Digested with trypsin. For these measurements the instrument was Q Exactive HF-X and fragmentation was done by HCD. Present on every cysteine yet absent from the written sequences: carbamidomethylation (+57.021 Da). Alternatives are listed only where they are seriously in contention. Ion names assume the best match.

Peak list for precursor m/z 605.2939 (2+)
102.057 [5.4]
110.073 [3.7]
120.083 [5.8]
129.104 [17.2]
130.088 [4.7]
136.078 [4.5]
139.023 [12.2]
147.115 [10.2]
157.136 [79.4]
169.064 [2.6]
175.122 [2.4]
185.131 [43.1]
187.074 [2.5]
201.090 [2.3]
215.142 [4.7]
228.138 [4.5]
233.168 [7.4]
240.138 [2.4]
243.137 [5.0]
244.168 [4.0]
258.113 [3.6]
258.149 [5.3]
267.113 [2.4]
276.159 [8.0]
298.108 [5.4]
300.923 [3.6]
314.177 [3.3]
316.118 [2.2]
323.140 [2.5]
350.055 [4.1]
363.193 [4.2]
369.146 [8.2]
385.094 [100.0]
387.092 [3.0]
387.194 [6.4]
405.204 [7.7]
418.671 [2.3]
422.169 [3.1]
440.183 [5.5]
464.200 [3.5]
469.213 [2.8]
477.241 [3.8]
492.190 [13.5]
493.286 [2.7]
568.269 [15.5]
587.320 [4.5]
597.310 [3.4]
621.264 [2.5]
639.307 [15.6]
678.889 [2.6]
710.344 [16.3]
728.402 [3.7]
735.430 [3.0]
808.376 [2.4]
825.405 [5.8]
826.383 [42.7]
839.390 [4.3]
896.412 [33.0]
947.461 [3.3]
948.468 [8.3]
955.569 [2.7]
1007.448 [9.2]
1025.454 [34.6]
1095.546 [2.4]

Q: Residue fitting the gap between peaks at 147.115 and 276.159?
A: Observed 129.044, residue mass 129.043, matched to glutamate (E).

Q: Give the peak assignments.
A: 147.115 (y1 +K), 276.159 (y2 +E), 405.204 (y3 +E), 568.269 (y4 +Y), 639.307 (y5 +A), 710.344 (y6 +A), 839.390 (y7 +E), 896.412 (y8 +G), 1025.454 (y9 +E), 185.131 (b2 +AL), 314.177 (b3 +E), 129.104 (y1-18), 130.088 (y1-17), 258.149 (y2-18), 387.194 (y3-18), 1007.448 (y9-18), 157.136 (a2), 169.064 (internal EG-18), 187.074 (internal EG), 201.090 (internal EA), 215.142 (internal LE-28), 243.137 (internal LE), 258.113 (internal GEA), 298.108 (internal EGE-18), 316.118 (internal EGE), 102.057 (Imm-E), 136.078 (Imm-Y)

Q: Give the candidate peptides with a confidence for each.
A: ALEGEAAYEEK, confident

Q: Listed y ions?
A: y1, y2, y3, y4, y5, y6, y7, y8 and y9.

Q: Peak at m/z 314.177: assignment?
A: The signal at m/z 314.177 corresponds to b3, namely the first 3 residues (ALE), charge 1+.

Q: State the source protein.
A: Elongation factor Tu (tuf, A0AAW9K5J9, Carnobacterium maltaromaticum), residues 178 to 188.